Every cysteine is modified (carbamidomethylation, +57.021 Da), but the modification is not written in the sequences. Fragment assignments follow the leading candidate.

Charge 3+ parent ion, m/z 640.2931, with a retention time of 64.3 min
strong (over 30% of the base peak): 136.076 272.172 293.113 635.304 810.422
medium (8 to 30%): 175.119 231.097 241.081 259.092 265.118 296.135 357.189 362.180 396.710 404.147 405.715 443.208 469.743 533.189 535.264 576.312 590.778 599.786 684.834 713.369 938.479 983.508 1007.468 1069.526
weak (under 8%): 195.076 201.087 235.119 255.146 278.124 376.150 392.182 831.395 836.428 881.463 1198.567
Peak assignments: {"y1 +R": 175.119, "y6": 576.312, "y7 +H": 713.369, "y7 2+": 357.189, "y8 +P": 810.422, "y8 2+": 405.715, "y9 +A": 881.463, "y10 +G": 938.479, "y10 2+": 469.743, "y11 +M": 1069.526, "y11 2+": 535.264, "y12 +E": 1198.567, "y12 2+": 599.786, "y13 2+ +A": 635.304, "y14 2+ +V": 684.834, "b2 +EE": 259.092, "y8-H2O 2+": 396.710, "y12-H2O 2+": 590.778, "b2-H2O": 241.081, "b3-H2O": 404.147, "b4-H2O": 533.189, "a2": 231.097, "int. AE": 201.087, "int. PH": 235.119, "int. EY-CO": 265.118, "int. EY": 293.113, "int. YEV": 392.182, "Imm-Y": 136.076}
Best match: EEYEVAEMGAPHGSASVR
Reliability: very high, 99%
Modified residues: none; Theoretical neutral mass: 1917.8527 Da; Precursor error: +2.5 ppm; Explained intensity: 73%; Backbone bonds with an ion: 11 of 17; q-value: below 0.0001; Protein: Interferon-induced transmembrane protein 3 (Ifitm3, Q9CQW9); Residues: 25-42; Protein's organism: Mus musculus; Stretches of unproven order: Y3-E4, G13-V17

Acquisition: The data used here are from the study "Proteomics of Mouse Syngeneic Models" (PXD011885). Derived from Mus musculus. Sample conditions: strain: LLCsr; tumor type: lung cancer; extract: membrane-enriched fraction. The peptides result from digestion with trypsin. Acquisition: HCD on Q Exactive.